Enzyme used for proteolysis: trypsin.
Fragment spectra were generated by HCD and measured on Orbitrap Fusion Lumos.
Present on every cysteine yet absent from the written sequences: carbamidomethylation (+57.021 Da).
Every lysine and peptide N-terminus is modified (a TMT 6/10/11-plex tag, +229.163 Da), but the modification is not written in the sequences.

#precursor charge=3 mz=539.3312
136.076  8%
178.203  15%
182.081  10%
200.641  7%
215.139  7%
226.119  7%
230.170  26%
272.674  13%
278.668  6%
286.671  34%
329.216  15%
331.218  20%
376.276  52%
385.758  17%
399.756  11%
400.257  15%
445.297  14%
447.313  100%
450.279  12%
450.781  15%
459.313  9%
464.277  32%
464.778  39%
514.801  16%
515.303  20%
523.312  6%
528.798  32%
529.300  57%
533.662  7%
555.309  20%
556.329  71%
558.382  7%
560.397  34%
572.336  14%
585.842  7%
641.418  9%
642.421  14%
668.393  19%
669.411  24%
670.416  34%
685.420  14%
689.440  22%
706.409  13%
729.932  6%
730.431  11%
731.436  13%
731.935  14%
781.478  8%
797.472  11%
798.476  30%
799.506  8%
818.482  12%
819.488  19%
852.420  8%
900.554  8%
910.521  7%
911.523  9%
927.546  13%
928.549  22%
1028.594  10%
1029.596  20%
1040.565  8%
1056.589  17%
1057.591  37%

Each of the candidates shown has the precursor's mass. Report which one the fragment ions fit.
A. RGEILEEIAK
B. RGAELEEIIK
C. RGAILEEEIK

A, sequence RGEILEEIAK.

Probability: 0.99
Annotated peaks: whole tag at 230.170, b3++ at 286.671, y1 at 376.276, b5++ at 399.756, y2 at 447.313, b6++ at 464.277, b7++ at 528.798, b3-NH3 at 555.309, y3 at 560.397, b3 at 572.336, b4-NH3 at 668.393, b4 at 685.420, y4 at 689.440, b5-NH3 at 781.478, y5 at 818.482, b6-NH3 at 910.521, b6 at 927.546, a7 at 1028.594, b7 at 1056.589